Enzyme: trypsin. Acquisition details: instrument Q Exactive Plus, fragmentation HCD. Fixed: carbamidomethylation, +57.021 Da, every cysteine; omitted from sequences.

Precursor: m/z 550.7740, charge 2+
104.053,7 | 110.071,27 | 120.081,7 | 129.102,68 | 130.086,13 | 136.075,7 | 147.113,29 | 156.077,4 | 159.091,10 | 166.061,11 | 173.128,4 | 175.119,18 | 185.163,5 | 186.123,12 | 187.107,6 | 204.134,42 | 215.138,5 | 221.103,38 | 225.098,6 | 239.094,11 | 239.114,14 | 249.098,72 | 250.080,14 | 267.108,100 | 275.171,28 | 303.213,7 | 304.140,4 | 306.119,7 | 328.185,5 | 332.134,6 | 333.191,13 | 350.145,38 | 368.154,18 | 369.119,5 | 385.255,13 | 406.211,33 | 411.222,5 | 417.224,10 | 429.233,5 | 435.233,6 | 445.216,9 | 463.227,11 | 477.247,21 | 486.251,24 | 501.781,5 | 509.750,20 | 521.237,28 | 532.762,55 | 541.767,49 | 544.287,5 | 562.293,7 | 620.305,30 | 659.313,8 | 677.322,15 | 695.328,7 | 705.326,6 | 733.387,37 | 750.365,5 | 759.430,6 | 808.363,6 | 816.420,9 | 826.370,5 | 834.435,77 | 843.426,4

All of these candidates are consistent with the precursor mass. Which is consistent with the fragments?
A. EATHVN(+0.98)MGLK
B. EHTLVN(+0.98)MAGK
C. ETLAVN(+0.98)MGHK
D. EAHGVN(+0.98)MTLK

The peptide is EHTLVN(+0.98)MAGK (B).

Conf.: 0.99
Assignments:
y1: 147.113
y2: 204.134
y3: 275.171
y4: 406.211
y5: 521.237
y6: 620.305
y7: 733.387
y8: 834.435
y9(2+): 486.251
b2: 267.108
b3: 368.154
b6: 695.328
b7: 826.370
y1-H2O: 129.102
y1-NH3: 130.086
y2-H2O: 186.123
y2-NH3: 187.107
y8-H2O: 816.420
y9-H2O(2+): 477.247
b2-H2O: 249.098
b3-H2O: 350.145
b4-H2O: 463.227
b5-H2O: 562.293
b6-H2O: 677.322
b7-H2O: 808.363
a2: 239.114
precursor-H2O(2+): 541.767
internal-TL: 215.138
internal-LVN(+0.98): 328.185
internal-TLVN(+0.98): 429.233
imm M: 104.053
imm H: 110.071